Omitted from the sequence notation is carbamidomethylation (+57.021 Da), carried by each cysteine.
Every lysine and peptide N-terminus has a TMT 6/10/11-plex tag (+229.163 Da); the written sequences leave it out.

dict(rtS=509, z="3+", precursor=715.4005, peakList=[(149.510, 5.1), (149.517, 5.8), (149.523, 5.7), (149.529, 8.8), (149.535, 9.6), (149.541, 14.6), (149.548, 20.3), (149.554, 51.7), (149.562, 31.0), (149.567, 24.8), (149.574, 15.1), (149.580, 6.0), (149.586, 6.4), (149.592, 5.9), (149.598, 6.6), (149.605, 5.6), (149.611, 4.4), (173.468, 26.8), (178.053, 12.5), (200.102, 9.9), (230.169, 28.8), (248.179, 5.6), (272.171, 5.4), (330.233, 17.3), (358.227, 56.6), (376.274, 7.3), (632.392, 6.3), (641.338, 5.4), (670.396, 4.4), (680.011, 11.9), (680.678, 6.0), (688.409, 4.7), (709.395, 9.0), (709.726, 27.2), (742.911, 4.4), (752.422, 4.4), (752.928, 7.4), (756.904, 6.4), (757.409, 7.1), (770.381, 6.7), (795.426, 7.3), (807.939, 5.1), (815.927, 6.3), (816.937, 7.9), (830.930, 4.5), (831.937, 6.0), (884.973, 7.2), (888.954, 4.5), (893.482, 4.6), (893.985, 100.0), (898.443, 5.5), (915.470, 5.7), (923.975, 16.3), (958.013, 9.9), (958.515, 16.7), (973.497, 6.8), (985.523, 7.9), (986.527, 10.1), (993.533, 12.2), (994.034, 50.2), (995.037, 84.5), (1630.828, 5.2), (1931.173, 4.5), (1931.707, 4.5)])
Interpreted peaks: {"y(1)": 376.274, "y(3)": 632.392, "y(8)++": 752.422, "y(9)++": 816.937, "y(11)++": 893.985, "b(1)": 358.227, "b(4)": 641.338, "b(5)": 770.381, "b(6)": 898.443, "b(9)++": 756.904, "b(11)++": 884.973, "y(9)-H2O++": 807.939, "a(1)": 330.233, "p-H2O+++": 709.395, "p-NH3+++": 709.726, "tag ion": 230.169, "y(8)++ isotope": 752.928, "b(9)++ isotope": 757.409}
Hits:
  QPGEEQQKEQQK (confident)
Formula: C83[13C]12H157N22[15N]3O30; Mass error: -2.1 ppm; Explained intensity: 35%; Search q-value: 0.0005; Protein's organism: Chaetomium thermophilum; Precursor neutral mass: 2143.180 Da

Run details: The sample comes from Thermochaetoides thermophila. Protein digestion was performed with trypsin. Mass spectrometer: Q Exactive Plus. Fragmentation method: HCD.